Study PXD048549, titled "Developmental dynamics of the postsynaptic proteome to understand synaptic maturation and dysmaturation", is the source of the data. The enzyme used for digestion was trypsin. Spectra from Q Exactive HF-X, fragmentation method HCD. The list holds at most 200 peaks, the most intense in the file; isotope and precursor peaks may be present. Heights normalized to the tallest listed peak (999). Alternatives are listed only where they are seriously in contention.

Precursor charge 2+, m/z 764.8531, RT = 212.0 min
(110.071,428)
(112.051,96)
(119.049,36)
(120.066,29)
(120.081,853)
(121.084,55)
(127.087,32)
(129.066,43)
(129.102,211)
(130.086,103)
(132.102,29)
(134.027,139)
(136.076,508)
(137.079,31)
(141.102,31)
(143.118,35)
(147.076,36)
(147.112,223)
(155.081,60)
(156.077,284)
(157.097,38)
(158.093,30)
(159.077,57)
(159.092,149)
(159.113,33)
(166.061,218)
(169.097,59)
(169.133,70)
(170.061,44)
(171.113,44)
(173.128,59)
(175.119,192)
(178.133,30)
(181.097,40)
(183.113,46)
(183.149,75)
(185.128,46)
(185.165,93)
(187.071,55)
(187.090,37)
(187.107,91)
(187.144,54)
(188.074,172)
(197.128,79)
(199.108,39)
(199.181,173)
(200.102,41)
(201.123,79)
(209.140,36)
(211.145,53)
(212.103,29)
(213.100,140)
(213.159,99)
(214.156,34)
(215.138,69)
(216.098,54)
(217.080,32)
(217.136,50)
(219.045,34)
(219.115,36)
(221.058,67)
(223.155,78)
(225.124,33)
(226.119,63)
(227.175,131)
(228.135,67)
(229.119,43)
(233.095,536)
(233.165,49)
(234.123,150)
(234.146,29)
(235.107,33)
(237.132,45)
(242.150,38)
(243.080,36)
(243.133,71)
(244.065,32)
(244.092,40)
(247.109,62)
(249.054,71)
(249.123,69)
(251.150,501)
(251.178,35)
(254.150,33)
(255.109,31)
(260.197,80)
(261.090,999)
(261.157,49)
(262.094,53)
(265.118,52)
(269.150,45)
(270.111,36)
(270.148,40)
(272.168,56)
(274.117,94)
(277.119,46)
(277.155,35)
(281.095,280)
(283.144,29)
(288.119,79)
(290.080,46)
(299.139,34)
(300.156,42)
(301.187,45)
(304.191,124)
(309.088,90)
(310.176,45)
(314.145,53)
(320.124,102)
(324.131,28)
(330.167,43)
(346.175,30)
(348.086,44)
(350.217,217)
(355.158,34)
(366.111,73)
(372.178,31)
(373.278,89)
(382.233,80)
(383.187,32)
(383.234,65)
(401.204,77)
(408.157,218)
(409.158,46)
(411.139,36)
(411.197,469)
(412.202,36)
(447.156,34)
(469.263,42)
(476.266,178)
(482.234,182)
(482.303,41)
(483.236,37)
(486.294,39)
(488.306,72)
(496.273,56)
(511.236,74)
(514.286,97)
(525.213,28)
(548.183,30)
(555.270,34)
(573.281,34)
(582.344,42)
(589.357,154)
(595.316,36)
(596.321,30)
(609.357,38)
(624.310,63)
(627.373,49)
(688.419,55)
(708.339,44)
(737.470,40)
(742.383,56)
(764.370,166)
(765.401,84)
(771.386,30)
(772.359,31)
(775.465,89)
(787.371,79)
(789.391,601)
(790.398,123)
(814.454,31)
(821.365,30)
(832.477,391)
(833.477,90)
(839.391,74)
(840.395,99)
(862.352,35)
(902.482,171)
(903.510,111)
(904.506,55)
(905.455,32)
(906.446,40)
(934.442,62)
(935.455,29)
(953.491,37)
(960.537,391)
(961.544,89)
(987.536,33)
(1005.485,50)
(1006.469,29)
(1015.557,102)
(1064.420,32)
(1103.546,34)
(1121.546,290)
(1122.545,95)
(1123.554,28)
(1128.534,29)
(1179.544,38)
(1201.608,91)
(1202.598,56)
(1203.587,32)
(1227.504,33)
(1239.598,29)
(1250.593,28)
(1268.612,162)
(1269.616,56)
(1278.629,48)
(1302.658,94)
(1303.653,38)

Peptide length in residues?
14 residues long.

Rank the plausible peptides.
MEFC(cm)GAGSVTDLIK
Assignment confidence: almost certain, 99%
Not ruled out: none

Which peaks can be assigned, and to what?
b2 at 261.090; immonium F at 120.081; a2 at 233.095; y10 at 960.537; y8 at 832.477; y11 at 1121.546; y1 at 147.112; b3 at 408.157; y1-H2O at 129.102; y12 at 1268.612; y5 at 589.357; y9 at 903.510; y1-NH3 at 130.086; y11+i at 1122.545; y8+i at 833.477; y3 at 373.278; y10+i at 961.544; y7 at 775.465; y2 at 260.197; int FC(cm)G at 366.111; y4 at 488.306; y12+i at 1269.616; immonium F+i at 121.084; y6 at 688.419; y9+i at 904.506; int AGS at 216.098; b2+i at 262.094; b3+i at 409.158; int C(cm)GA at 290.080; int TDL at 330.167; b2-H2O at 243.080; y11-H2O at 1103.546; y8-H2O at 814.454; y12-H2O at 1250.593; y11+2i at 1123.554

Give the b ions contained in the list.
b2 and b3.